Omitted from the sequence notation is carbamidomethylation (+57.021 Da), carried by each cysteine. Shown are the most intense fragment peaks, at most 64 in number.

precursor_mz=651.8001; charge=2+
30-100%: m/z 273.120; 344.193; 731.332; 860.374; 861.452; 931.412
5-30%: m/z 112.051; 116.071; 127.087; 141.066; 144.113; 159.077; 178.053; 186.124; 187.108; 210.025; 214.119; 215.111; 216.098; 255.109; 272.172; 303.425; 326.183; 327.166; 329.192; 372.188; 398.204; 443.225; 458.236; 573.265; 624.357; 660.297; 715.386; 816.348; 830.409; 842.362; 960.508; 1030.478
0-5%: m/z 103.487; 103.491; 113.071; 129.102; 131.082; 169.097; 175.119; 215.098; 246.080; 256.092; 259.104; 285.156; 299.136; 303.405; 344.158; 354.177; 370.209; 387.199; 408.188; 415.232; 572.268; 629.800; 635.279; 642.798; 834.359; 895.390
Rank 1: GTNVAEASDADRP (almost certain)
Elemental formula: C51H83N17O23
Error: +0.7 ppm
Share of listed intensity explained: 68%
Backbone bonds with an ion: 11 of 12
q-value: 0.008
Peptide ends: one end was not made by the enzyme
Residues whose order the peaks leave open: G1-T2
Marked peaks: [(931.41, "y9"), (860.37, "y8"), (731.33, "y7"), (344.19, "a4"), (273.12, "b3"), (255.11, "b3-H2O"), (272.17, "y2"), (660.30, "y6"), (186.12, "internal-NV-CO"), (458.24, "y4"), (372.19, "b4"), (1030.48, "y10"), (141.07, "b2-H2O"), (214.12, "internal-NV"), (573.27, "y5"), (216.10, "internal-TN"), (159.08, "b2"), (116.07, "y1"), (443.23, "b5"), (842.36, "y8-H2O"), (354.18, "b4-H2O"), (387.20, "y3"), (415.23, "a5"), (285.16, "internal-NVA"), (131.08, "a2"), (572.27, "b6"), (642.80, "p-H2O 2+"), (256.09, "b3-NH3")]

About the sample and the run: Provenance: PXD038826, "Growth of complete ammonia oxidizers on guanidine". The sample under study is from Candidatus Nitrospira inopinata. Cleaved with trypsin. Measured on Q Exactive HF (HCD).